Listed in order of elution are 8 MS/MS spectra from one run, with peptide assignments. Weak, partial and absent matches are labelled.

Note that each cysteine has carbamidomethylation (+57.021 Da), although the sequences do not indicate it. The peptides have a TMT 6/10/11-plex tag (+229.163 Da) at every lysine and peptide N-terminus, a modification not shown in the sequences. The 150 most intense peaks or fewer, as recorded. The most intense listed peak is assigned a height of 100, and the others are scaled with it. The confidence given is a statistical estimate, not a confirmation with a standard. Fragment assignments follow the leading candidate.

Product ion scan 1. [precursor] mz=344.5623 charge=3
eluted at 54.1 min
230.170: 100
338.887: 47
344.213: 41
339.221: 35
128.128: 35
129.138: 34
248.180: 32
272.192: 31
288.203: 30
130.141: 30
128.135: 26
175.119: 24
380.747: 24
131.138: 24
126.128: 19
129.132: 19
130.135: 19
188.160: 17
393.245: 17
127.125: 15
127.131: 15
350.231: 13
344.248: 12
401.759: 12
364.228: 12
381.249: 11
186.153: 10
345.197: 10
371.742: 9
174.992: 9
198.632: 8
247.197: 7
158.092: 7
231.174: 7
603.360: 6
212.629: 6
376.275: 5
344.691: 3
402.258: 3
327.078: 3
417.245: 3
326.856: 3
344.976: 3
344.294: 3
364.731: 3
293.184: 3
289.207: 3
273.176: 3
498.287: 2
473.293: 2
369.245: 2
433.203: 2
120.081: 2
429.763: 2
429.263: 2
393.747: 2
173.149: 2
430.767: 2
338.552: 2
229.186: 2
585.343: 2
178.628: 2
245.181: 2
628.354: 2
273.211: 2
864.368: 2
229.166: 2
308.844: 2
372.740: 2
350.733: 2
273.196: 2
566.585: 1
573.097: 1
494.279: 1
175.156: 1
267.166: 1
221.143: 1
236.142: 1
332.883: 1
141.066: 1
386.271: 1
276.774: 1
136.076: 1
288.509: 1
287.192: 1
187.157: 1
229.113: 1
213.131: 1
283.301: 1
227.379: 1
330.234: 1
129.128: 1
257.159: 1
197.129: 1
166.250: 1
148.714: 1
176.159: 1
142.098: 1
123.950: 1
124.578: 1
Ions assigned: none made
Best candidate: no peptide assigned

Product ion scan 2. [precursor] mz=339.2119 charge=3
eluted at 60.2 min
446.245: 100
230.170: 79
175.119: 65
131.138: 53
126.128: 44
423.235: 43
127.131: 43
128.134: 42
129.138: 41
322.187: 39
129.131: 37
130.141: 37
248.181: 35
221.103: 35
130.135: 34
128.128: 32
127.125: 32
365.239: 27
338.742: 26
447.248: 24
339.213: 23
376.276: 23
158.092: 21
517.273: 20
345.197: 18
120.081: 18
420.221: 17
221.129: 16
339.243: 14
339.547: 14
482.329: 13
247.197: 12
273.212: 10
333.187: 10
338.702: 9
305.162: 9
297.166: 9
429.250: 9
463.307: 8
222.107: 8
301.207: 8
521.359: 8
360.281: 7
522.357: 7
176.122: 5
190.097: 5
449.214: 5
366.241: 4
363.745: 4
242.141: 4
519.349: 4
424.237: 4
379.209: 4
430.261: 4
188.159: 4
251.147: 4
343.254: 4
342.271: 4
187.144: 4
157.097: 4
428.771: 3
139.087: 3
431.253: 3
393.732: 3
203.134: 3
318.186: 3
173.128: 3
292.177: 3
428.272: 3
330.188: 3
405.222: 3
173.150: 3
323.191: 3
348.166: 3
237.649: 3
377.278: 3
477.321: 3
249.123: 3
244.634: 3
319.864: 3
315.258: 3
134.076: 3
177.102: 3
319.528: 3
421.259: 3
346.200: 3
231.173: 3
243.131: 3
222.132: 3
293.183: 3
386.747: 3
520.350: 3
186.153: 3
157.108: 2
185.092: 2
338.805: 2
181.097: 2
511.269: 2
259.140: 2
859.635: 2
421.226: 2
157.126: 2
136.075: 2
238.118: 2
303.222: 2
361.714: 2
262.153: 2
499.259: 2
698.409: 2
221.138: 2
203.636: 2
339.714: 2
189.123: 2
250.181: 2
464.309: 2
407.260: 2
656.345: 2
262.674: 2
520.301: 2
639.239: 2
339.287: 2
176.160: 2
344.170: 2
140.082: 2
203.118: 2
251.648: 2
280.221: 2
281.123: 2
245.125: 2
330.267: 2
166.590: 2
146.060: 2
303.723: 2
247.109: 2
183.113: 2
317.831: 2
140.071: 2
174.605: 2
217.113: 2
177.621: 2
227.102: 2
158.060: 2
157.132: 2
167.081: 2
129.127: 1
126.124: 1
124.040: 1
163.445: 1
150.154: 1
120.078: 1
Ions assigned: 175.119 (y1) | 262.153 (y2) | 333.187 (y3) | 420.221 (y4) | 517.273 (y5) | 259.140 (y5++) | 343.254 (b1) | 250.181 (b2++) | 421.259 (b6++) | 157.108 (y1-H2O) | 158.092 (y1-NH3) | 245.125 (y2-NH3) | 499.259 (y5-H2O) | 656.345 (y6-NH3) | 482.329 (b2-NH3) | 315.258 (a1) | 339.213 (precursor+++) | 230.170 (whole tag) | 126.124 (reporter) | 126.128 (reporter) | 127.125 (reporter) | 127.131 (reporter) | 128.128 (reporter) | 128.134 (reporter) | 129.127 (reporter) | 129.131 (reporter) | 129.138 (reporter) | 130.135 (reporter) | 130.141 (reporter) | 131.138 (reporter) | 176.122 (y1 isotope) | 231.173 (whole tag isotope) | 339.547 (precursor+++ isotope) | 421.226 (y4 isotope)
Best candidate: LRPSASR
Estimated confidence: 90%

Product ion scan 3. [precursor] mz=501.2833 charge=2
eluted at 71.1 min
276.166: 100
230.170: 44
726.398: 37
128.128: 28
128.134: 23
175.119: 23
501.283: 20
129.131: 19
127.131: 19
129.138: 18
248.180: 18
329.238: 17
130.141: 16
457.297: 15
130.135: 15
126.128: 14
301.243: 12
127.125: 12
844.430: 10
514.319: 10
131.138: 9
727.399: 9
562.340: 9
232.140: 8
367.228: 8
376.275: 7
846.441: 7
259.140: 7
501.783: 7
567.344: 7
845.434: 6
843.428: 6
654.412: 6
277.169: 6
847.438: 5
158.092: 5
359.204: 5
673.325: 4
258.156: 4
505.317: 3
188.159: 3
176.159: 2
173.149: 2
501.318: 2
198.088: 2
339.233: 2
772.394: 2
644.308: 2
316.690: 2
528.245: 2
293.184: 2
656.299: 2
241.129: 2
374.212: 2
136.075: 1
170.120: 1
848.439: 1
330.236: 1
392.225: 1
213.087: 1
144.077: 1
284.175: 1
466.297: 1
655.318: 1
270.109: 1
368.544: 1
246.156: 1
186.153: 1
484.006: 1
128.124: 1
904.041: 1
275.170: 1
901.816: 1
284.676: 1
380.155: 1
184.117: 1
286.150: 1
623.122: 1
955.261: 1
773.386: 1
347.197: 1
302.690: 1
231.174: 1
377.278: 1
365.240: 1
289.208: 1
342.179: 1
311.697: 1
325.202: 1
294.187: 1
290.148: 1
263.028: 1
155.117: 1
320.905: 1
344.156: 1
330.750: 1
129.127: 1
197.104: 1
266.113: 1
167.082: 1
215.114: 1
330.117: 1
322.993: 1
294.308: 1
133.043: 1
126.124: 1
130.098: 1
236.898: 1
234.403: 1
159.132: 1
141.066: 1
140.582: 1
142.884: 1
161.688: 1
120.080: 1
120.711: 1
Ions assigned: 175.119 (y1) | 276.166 (y2) | 673.325 (y6) | 329.238 (b1) | 457.297 (b2) | 514.319 (b3) | 726.398 (b5) | 158.092 (y1-NH3) | 258.156 (y2-H2O) | 259.140 (y2-NH3) | 528.245 (y5-NH3) | 655.318 (y6-H2O) | 656.299 (y6-NH3) | 301.243 (a1) | 501.283 (precursor++) | 213.087 (internal PD) | 270.109 (internal GPD) | 230.170 (whole tag) | 126.124 (reporter) | 126.128 (reporter) | 127.125 (reporter) | 127.131 (reporter) | 128.124 (reporter) | 128.128 (reporter) | 128.134 (reporter) | 129.127 (reporter) | 129.131 (reporter) | 129.138 (reporter) | 130.135 (reporter) | 130.141 (reporter) | 131.138 (reporter) | 231.174 (whole tag isotope) | 277.169 (y2 isotope) | 501.783 (precursor++ isotope) | 727.399 (b5 isotope)
Best candidate: VQGPDTR
Estimated confidence: 65%
Runners-up: anything else 35%

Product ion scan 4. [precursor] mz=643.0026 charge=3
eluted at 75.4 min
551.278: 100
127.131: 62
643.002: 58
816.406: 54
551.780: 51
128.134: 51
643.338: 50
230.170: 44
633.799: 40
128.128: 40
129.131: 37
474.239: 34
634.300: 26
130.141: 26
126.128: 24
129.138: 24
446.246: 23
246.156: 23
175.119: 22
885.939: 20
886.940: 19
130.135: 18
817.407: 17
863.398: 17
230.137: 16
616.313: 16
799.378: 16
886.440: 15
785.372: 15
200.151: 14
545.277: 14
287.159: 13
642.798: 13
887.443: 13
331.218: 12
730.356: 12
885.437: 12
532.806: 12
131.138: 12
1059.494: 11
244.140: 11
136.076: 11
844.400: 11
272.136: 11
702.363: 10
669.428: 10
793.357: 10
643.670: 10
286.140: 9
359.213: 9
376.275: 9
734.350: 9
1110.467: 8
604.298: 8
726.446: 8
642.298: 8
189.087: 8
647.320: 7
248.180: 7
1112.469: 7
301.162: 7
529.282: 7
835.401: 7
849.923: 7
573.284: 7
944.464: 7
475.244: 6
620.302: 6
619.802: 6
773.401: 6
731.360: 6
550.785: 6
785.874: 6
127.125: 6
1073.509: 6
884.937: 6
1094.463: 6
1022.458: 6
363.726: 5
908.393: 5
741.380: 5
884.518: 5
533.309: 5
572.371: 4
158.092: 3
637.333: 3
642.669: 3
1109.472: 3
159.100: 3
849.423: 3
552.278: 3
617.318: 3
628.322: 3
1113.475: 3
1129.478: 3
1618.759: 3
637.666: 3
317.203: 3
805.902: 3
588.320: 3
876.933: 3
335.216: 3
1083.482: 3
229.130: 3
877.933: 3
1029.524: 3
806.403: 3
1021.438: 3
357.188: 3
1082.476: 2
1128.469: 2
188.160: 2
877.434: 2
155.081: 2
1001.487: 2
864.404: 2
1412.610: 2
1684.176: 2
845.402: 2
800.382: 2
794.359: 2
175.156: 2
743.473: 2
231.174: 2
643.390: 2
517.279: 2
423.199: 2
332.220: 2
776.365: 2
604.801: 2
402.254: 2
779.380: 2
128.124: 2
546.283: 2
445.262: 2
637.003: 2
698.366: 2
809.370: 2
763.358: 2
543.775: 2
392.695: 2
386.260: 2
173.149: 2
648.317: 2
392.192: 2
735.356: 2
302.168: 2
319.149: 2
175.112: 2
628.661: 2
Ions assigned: 376.275 (y1) | 743.473 (y5) | 532.806 (y8++) | 741.380 (y13++) | 805.902 (y14++) | 317.203 (b1) | 446.246 (b2) | 647.320 (b5) | 734.350 (b6) | 863.398 (b7) | 1083.482 (b9) | 776.365 (b14++) | 572.371 (y3-NH3) | 669.428 (y4-NH3) | 335.216 (y4-NH3++) | 726.446 (y5-NH3) | 363.726 (y5-NH3++) | 884.518 (y7-NH3) | 588.320 (y9-H2O++) | 835.401 (a7) | 637.003 (precursor-H2O+++) | 637.333 (precursor-NH3+++) | 643.002 (precursor+++) | 136.076 (imm. Y) | 230.170 (whole tag) | 126.128 (reporter) | 127.125 (reporter) | 127.131 (reporter) | 128.124 (reporter) | 128.128 (reporter) | 128.134 (reporter) | 129.131 (reporter) | 129.138 (reporter) | 130.135 (reporter) | 130.141 (reporter) | 131.138 (reporter) | 231.174 (whole tag isotope) | 533.309 (y8++ isotope) | 637.666 (precursor-NH3+++ isotope) | 643.338 (precursor+++ isotope) | 643.670 (precursor+++ 2nd isotope) | 648.317 (b5 isotope) | 735.356 (b6 isotope) | 806.403 (y14++ isotope) | 864.404 (b7 isotope)
Best candidate: SESGGSEYGTGPGRK
Estimated confidence: 85%
Runners-up: anything else 15%

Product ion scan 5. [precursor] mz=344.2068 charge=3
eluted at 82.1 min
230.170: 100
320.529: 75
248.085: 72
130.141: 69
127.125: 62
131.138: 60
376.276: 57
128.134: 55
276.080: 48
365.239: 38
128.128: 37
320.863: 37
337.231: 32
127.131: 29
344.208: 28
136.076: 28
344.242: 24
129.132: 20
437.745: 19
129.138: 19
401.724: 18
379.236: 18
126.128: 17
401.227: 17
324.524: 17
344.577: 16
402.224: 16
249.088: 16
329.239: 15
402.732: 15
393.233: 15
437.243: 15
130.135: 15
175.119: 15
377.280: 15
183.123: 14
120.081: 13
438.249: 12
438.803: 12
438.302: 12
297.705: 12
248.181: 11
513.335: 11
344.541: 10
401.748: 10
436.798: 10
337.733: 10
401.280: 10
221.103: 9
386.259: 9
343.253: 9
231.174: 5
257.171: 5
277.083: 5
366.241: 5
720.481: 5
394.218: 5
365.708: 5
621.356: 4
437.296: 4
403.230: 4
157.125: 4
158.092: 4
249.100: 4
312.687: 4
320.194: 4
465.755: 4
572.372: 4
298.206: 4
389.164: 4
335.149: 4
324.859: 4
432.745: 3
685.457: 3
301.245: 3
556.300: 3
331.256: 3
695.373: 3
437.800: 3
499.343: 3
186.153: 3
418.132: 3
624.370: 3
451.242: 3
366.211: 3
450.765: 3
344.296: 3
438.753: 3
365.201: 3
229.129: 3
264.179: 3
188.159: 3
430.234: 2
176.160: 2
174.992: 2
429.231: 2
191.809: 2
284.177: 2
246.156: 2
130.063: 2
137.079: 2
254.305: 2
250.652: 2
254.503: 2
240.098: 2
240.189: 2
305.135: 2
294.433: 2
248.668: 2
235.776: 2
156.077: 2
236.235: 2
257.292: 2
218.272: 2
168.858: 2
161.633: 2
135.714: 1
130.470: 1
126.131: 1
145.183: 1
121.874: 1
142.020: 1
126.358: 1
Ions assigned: none made
Best candidate: no peptide assigned

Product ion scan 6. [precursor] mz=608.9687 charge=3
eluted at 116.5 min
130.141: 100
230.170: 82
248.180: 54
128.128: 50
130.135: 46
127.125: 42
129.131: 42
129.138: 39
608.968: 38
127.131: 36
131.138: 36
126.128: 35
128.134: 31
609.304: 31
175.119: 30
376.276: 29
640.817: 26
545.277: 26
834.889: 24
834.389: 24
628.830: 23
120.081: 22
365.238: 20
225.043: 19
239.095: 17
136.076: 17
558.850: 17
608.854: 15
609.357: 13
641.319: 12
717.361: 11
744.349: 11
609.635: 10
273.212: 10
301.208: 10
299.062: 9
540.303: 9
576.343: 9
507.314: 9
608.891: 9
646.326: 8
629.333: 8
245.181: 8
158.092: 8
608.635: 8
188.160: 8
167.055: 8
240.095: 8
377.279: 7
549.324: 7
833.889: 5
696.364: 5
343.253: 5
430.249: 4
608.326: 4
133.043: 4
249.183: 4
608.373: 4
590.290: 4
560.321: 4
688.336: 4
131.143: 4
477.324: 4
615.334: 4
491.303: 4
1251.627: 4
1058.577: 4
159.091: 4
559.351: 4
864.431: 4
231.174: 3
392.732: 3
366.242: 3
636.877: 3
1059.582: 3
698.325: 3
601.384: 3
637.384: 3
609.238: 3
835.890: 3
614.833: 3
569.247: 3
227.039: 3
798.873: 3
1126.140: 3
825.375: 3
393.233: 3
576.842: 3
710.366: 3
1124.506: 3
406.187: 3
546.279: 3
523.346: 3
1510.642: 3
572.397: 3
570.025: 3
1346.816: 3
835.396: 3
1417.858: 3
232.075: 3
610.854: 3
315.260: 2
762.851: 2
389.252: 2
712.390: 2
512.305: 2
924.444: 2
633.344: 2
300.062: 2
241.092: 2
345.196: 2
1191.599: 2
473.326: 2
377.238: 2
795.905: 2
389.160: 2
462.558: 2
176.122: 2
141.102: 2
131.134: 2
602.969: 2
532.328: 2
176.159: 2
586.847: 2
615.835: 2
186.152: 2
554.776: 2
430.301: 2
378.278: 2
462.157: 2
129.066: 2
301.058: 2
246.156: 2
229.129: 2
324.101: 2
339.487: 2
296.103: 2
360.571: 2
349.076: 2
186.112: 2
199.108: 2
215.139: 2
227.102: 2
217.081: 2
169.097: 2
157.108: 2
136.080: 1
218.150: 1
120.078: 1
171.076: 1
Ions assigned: none made
Best candidate: no reliable match

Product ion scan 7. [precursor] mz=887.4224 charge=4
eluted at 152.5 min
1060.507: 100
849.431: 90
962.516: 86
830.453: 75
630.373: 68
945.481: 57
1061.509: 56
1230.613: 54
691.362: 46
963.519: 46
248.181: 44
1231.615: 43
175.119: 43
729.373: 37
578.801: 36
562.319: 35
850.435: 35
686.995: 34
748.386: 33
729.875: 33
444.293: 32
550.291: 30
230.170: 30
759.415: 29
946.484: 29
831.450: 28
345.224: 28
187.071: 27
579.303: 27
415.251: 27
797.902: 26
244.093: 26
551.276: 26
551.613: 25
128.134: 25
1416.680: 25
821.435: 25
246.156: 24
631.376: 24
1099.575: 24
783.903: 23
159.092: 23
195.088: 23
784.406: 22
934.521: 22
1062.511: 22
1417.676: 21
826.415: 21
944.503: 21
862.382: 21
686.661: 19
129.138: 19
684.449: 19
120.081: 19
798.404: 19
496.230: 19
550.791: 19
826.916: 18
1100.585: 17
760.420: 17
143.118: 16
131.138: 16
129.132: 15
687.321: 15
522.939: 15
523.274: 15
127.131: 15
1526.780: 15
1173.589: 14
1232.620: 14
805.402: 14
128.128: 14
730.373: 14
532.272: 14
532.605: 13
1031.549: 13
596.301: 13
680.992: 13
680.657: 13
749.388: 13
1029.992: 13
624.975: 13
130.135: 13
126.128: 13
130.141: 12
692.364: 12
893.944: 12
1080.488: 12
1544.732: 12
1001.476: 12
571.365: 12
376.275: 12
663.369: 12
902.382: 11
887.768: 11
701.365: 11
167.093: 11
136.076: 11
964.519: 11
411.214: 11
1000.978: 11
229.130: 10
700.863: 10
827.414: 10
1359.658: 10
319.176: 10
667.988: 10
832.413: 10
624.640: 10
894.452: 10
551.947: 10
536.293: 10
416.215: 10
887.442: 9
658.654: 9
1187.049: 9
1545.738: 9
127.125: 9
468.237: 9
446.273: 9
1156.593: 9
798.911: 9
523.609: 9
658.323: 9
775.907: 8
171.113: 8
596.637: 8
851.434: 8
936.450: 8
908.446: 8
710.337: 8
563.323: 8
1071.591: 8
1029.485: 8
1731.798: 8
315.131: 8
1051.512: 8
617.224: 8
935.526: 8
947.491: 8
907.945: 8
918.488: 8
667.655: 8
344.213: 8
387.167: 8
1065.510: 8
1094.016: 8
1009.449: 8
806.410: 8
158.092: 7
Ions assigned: none made
Best candidate: unknown

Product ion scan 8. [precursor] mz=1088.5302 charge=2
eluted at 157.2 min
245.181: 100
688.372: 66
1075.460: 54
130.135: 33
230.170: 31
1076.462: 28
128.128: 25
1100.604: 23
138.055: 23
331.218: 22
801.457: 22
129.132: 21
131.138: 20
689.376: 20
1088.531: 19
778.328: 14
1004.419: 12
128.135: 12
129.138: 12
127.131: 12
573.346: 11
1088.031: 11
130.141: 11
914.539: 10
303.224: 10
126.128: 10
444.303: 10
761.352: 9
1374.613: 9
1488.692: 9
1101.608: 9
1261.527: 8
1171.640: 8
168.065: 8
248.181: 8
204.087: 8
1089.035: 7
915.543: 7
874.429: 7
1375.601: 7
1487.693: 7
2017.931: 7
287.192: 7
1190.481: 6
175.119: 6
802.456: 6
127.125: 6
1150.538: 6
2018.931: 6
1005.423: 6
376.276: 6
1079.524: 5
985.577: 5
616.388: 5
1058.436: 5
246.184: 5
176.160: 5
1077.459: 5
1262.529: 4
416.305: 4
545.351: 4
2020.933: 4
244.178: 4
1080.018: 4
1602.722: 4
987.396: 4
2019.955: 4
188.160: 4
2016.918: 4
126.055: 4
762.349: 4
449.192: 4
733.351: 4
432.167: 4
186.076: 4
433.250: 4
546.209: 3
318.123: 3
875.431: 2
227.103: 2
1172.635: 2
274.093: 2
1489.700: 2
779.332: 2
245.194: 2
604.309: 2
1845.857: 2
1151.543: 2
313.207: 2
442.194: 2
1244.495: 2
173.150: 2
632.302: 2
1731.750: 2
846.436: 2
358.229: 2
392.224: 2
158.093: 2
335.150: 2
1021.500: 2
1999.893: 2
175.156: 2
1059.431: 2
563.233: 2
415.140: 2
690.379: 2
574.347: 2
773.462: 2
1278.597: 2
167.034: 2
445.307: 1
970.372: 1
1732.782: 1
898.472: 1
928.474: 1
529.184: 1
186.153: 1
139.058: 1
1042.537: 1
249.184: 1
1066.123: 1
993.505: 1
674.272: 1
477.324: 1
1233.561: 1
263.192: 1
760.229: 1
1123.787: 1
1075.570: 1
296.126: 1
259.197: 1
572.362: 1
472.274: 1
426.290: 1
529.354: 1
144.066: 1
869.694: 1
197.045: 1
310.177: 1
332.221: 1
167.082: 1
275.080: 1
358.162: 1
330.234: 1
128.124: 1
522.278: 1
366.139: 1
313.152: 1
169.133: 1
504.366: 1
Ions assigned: none made
Best candidate: unknown

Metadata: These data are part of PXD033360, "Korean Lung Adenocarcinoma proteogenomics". Biological source: Homo sapiens. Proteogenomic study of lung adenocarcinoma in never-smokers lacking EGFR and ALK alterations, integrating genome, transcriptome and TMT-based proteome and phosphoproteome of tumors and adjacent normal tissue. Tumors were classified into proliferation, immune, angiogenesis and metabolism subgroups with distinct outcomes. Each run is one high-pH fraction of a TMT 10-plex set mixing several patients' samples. Sample details: material: lung tissue; clinical group: never-smoker lung adenocarcinoma without EGFR or ALK alteration; extract: tryptic peptides, high-pH reversed-phase fraction, global proteome; fraction: 2. Peptides were generated by digestion with trypsin. Spectra were acquired by HCD fragmentation; the instrument was Q Exactive.